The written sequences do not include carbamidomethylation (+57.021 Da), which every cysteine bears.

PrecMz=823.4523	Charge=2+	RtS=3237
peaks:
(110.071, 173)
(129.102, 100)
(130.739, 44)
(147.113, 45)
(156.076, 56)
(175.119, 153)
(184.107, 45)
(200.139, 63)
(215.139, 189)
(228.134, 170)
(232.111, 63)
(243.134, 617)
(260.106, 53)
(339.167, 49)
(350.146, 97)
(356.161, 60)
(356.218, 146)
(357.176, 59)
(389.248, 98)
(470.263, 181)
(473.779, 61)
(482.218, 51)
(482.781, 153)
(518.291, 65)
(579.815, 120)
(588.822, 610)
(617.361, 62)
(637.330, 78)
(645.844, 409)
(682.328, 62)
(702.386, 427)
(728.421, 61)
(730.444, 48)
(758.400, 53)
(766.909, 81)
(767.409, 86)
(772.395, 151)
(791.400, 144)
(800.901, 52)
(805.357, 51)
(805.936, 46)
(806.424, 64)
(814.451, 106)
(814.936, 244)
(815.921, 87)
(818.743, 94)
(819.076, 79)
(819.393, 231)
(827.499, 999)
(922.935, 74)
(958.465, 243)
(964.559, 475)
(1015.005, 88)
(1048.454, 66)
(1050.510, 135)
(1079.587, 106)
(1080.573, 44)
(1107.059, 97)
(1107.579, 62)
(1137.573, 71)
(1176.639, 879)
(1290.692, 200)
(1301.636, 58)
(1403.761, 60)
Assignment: LEINPDHPIVETLR, probability 0.99
Molecular formula: C73H120N20O23
Monoisotopic mass: 1644.8835 Da
Mass error: +4.0 ppm
Matched intensity: 78%
Bonds covered: 12 of 13
Protein match: Heat shock protein HSP 90-beta (Hsp90ab1, P11499)
Position in protein: 626-639
Species: Mus musculus
Precursor neutral mass: 1644.890 Da
Termini: one end was not made by the enzyme
Stretches of unproven order: T12-L13
Peak labels:
m/z 175.12: y1
m/z 389.25: y3
m/z 518.29: y4
m/z 617.36: y5
m/z 730.44: y6
m/z 827.50: y7
m/z 964.56: y8
m/z 482.78: y8^2+
m/z 1079.59: y9
m/z 1176.64: y10
m/z 588.82: y10^2+
m/z 1290.69: y11
m/z 645.84: y11^2+
m/z 1403.76: y12
m/z 702.39: y12^2+
m/z 766.91: y13^2+
m/z 243.13: b2
m/z 356.22: b3
m/z 470.26: b4
m/z 819.39: b7
m/z 473.78: y8-H2O^2+
m/z 579.82: y10-H2O^2+
m/z 637.33: y11-NH3^2+
m/z 758.40: y13-NH3^2+
m/z 215.14: a2
m/z 791.40: a7
m/z 814.45: parent-H2O^2+
m/z 814.94: parent-NH3^2+
m/z 200.14: internal IN-CO
m/z 228.13: internal IN
m/z 339.17: internal EIN-H2O
m/z 350.15: internal PDH
m/z 357.18: internal EIN
m/z 110.07: imm(H)
m/z 767.41: y13^2+ isotope

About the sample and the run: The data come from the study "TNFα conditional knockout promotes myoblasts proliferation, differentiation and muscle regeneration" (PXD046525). Organism: Mus musculus. Protein cleavage by trypsin. Acquired on Orbitrap Exploris 480 with HCD.